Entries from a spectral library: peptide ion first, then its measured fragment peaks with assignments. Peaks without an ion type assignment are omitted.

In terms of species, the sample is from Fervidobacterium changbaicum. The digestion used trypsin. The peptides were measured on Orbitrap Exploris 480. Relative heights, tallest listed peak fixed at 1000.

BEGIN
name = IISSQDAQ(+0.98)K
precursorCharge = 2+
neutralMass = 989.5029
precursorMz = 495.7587
| m/z | abundance | assignment |
| --- | --- | --- |
| 129.102 | 112 | y1-H2O |
| 147.113 | 123 | y1 |
| 199.180 | 862 | a2 |
| 227.174 | 169 | b2 |
| 276.157 | 58 | y2 |
| 347.192 | 128 | y3 |
| 462.220 | 87 | y4 |
| 677.311 | 89 | y6 |
| 746.335 | 55 | y7-H2O |
| 764.342 | 1000 | y7 |
| 877.430 | 148 | y8 |
END
Confidence: 0.99

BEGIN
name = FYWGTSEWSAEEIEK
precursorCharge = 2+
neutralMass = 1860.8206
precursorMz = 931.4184
| m/z | abundance | assignment |
| --- | --- | --- |
| 120.081 | 317 | F immonium |
| 129.102 | 54 | y1-H2O |
| 130.086 | 48 | y1-NH3 |
| 136.076 | 386 | Y immonium |
| 147.112 | 94 | y1 |
| 159.091 | 1000 | W immonium |
| 244.109 | 92 | internal WG |
| 258.144 | 101 | y2-H2O |
| 276.155 | 117 | y2 |
| 283.144 | 575 | a2 |
| 311.138 | 184 | b2 |
| 322.154 | 41 | internal YW-CO |
| 327.145 | 42 | internal WGT-H2O |
| 345.154 | 74 | internal WGT |
| 350.150 | 56 | internal YW |
| 389.240 | 81 | y3 |
| 417.162 | 54 | internal SAEE |
| 518.280 | 109 | y4 |
| 554.242 | 82 | b4 |
| 647.329 | 107 | y5 |
| 718.361 | 154 | y6 |
| 805.390 | 310 | y7 |
| 991.469 | 282 | y8 |
| 1120.528 | 148 | y9 |
| 1207.546 | 269 | y10 |
| 1308.592 | 169 | y11 |
| 1347.598 | 86 | y12-H2O |
| 1365.614 | 386 | y12 |
| 1551.688 | 172 | y13 |
END
Confidence: 0.99